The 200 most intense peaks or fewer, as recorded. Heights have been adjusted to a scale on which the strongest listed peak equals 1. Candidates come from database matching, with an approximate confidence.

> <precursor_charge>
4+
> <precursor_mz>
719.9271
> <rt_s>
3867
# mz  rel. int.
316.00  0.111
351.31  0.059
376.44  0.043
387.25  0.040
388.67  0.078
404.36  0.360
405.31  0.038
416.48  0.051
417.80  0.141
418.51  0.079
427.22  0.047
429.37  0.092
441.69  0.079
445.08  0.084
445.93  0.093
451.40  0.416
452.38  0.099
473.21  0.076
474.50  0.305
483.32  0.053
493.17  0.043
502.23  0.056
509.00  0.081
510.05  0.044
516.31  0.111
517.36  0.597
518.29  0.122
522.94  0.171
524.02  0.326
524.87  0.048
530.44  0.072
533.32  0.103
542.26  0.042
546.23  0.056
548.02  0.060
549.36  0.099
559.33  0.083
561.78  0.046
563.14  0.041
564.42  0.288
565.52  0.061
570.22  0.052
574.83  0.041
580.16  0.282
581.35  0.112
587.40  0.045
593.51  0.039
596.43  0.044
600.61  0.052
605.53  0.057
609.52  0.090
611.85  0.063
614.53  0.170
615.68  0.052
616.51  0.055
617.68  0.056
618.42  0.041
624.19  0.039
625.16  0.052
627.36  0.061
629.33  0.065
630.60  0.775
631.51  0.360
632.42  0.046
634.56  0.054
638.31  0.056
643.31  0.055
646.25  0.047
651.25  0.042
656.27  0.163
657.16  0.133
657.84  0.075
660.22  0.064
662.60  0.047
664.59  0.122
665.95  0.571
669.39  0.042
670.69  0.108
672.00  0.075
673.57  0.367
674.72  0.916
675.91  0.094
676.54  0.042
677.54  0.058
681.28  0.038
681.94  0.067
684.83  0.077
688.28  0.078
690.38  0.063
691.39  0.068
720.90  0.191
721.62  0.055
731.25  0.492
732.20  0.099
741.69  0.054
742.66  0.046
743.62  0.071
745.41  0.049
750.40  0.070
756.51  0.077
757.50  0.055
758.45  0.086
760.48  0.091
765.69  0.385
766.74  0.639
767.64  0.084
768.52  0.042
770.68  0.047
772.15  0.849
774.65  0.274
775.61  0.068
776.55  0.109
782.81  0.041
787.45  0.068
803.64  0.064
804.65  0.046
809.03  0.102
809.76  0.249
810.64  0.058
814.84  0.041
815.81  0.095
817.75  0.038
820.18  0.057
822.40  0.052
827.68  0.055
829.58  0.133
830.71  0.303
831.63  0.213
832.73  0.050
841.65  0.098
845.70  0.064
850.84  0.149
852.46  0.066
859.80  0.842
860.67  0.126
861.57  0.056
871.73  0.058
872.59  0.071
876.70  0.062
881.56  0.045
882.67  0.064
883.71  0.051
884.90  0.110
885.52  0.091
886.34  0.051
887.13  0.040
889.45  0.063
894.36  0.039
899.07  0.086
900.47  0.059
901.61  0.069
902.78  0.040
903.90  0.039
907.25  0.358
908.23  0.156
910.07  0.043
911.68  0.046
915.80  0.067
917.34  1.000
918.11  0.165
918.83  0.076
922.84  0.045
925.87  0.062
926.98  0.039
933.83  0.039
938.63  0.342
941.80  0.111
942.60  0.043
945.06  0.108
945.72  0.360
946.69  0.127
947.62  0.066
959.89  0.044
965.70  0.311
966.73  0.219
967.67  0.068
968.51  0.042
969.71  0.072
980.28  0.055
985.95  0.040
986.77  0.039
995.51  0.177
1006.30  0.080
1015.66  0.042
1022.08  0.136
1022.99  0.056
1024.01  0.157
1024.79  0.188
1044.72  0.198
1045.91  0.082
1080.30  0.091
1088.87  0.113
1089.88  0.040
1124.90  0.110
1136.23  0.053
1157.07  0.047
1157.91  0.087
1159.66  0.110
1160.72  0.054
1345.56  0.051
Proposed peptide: [iTRAQ8plex]-VIIAEDVDGEALSTLVLNRLK[iTRAQ8plex]
Conf.: 99%
Runners-up: n/a
Mods: an iTRAQ 8-plex tag on the N-terminus and an iTRAQ 8-plex tag on K21
Matched intensity: 43%
Bond coverage: 16 of 20
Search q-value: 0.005
Measured neutral mass: 2875.679 Da
Specificity: one end was not made by the enzyme
Ion assignments:
451.40 y(1)
564.42 y(2)
474.50 y(5)^2
524.02 y(6)^2
674.72 y(9)^2
731.25 y(10)^2
766.74 y(11)^2
917.34 y(14)^2
1088.87 y(17)^2
404.36 b(1)
517.36 b(2)
630.60 b(3)
830.71 b(5)
945.72 b(6)
1044.72 b(7)
673.57 b(10)^2
765.69 b(12)^2
809.03 b(13)^2
965.70 b(16)^2
1022.08 b(17)^2
664.59 b(10)-18^2
907.25 b(15)-18^2
859.80 y(13)^2 or b(14)^2
1159.66 b(8) or y(7)
405.31 b(1) 13C
452.38 y(1) 13C
518.29 b(2) 13C
565.52 y(2) 13C
631.51 b(3) 13C
946.69 b(6) 13C
1045.91 b(7) 13C

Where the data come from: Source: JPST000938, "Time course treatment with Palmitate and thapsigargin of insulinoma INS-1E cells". The sample was prepared from Rattus rattus. Digest: trypsin. Mass spectrometer LTQ Orbitrap Velos, fragmentation CID. Fragments were measured at unit resolution, so match them within 0.5 m/z.